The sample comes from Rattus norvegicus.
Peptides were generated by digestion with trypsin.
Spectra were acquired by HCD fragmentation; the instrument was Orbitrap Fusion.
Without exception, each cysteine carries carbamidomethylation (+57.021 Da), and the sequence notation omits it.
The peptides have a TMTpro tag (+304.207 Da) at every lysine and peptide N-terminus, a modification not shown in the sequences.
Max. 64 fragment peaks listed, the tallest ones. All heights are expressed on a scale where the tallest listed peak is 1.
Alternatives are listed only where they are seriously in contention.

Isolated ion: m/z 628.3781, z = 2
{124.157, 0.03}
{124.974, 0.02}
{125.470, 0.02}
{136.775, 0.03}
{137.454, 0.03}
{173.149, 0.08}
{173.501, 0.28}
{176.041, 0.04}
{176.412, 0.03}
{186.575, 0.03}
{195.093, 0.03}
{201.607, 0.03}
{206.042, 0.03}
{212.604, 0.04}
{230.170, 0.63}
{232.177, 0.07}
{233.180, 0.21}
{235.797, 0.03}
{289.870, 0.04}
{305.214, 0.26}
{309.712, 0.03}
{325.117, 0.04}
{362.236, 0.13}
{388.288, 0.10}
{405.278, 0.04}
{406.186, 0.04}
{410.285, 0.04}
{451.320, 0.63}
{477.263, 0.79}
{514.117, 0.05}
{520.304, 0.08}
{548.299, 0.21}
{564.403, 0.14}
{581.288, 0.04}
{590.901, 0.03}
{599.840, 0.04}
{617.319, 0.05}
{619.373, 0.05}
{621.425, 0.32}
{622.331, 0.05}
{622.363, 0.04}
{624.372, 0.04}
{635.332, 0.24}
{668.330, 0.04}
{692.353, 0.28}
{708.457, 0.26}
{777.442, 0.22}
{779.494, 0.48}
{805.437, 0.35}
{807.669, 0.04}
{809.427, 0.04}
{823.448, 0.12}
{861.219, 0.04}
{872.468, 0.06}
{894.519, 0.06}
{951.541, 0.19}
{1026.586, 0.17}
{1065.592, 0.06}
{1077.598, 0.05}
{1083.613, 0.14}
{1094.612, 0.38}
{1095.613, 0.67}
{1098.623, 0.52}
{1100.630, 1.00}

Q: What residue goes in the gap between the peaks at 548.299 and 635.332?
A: Gap: 87.033 | Match: serine (S) | Residue mass: 87.032

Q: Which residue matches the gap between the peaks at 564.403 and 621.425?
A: Subtraction gives 57.022, which matches the residue mass of glycine (G) (57.021).

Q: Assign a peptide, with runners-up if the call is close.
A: GDASGLK (prob. 0.99)

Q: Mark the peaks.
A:
- 451.320: y1
- 564.403: y2
- 621.425: y3
- 708.457: y4
- 779.494: y5
- 894.519: y6
- 362.236: b1
- 477.263: b2
- 548.299: b3
- 635.332: b4
- 692.353: b5
- 805.437: b6
- 617.319: b4-H2O
- 520.304: a3
- 777.442: a6
- 619.373: p-H2O++
- 305.214: whole tag